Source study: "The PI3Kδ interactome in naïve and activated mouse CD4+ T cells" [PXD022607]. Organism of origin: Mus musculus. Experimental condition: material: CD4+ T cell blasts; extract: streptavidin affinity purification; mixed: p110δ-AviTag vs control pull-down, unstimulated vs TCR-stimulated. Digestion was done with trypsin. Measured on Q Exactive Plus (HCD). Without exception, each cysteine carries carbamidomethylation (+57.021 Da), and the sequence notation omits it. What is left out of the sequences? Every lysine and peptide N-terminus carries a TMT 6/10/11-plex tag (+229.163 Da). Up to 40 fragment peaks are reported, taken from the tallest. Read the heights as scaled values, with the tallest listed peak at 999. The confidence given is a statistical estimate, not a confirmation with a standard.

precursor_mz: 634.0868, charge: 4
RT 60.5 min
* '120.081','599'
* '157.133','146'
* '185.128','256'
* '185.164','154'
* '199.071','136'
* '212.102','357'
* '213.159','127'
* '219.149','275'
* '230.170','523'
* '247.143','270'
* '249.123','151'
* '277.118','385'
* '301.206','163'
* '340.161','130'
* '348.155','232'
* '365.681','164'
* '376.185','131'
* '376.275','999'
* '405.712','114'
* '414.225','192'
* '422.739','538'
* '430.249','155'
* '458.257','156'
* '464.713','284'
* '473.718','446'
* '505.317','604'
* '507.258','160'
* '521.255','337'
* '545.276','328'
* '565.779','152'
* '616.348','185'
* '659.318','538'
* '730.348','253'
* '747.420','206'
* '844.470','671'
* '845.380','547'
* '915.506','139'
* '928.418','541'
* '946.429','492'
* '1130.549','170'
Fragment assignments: 376.28 is y1 | 505.32 is y2 | 747.42 is y4 | 844.47 is y5 | 422.74 is y5²⁺ | 915.51 is y6 | 458.26 is y6²⁺ | 301.21 is b1 | 430.25 is b2 | 545.28 is b3 | 659.32 is b4 | 730.35 is b5 | 845.38 is b6 | 946.43 is b7 | 1130.55 is b9 | 616.35 is y3-NH3 | 414.23 is y5-NH3²⁺ | 928.42 is b7-H2O | 157.13 is int LA-CO | 185.13 is int LA | 185.16 is int LV-CO | 212.10 is int PN | 213.16 is int LV | 219.15 is int VF-CO | 247.14 is int VF | 249.12 is int FE-CO | 277.12 is int FE | 340.16 is int PNQ | 348.16 is int FEA | 376.19 is int VFE | 120.08 is immonium F | 230.17 is whole tag
Peptide call: AEDNADTLALVFEAPNQEK [90%]
PTMs: only the fixed ones; Calculated mass: 2532.3113 Da; Explained intensity: 86%; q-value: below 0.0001; Neutral mass: 2532.318 Da; Order not shown by the fragments: L8-A9, L10-E13, N16-Q17